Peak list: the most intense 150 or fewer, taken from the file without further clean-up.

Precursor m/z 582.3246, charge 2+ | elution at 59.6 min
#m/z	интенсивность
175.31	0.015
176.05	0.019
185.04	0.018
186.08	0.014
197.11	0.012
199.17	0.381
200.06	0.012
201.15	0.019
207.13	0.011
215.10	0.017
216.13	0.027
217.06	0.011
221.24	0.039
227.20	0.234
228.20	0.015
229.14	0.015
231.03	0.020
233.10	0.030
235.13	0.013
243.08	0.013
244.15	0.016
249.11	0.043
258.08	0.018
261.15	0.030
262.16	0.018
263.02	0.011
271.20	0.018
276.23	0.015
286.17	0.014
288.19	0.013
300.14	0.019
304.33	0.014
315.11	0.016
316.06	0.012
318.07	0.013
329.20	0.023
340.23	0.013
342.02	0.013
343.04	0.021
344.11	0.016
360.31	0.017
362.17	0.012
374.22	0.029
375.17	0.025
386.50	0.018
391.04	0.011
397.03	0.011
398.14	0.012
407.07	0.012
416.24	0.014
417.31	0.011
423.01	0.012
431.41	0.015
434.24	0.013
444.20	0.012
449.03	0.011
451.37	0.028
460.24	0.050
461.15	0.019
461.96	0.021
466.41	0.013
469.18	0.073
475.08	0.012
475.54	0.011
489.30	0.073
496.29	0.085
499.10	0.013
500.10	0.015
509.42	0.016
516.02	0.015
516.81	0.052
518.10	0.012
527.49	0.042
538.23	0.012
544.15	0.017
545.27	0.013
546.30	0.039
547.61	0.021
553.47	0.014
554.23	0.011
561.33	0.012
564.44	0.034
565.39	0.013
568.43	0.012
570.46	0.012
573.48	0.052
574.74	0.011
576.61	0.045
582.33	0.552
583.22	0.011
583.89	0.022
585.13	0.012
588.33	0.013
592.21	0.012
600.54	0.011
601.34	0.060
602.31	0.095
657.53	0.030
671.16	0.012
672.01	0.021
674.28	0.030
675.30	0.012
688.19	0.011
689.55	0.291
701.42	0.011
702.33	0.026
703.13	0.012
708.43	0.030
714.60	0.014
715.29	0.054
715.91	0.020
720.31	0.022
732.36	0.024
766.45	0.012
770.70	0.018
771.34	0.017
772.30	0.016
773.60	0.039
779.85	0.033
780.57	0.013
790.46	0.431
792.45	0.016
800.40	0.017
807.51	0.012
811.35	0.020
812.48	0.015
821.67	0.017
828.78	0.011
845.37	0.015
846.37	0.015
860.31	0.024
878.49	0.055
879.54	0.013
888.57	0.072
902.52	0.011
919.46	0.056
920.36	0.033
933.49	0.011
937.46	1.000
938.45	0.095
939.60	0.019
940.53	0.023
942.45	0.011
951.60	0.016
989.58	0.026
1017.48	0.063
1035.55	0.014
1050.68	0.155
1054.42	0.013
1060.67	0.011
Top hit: ILFTSLNAER - 0.99
Modified residues: none
Molecular formula: C52H86N14O16
Theoretical neutral mass: 1162.6346 Da
Intensity explained: 47%
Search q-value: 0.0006
Organism: Mus musculus
Observed mass: 1162.635 Da
Order not shown by the fragments: N7-E9
Ion assignments: 489.30 y(4); 602.31 y(5); 689.55 y(6); 790.46 y(7); 937.46 y(8); 1050.68 y(9); 227.20 b(2); 374.22 b(3); 989.58 b(9); 919.46 y(8)-H2O; 657.53 b(6)-H2O; 199.17 a(2); 920.36 y(8)-H2O 13C; 938.45 y(8) 13C

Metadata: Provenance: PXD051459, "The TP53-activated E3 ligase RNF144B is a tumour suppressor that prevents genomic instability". The origin of the sample is Mus musculus. The study asks which proteins the TP53 target E3 ubiquitin ligase RNF144B controls during suppression of transformation. Oncogene-expressing (E1A and HRas G12V) mouse embryonic fibroblasts carrying a control shRNA against Renilla luciferase or an shRNA against Rnf144b were compared by label-free steady-state proteomics in three biological replicates each. Recorded for this sample: material: oncogene-expressing (E1A, HRas G12V) mouse embryonic fibroblasts; genotype: control shRNA (Renilla); medium: DMEM with 10% FBS. The protease here was trypsin. The instrument in this experiment was Orbitrap Eclipse; ions were fragmented by HCD. Fragment tolerance: 0.5 m/z.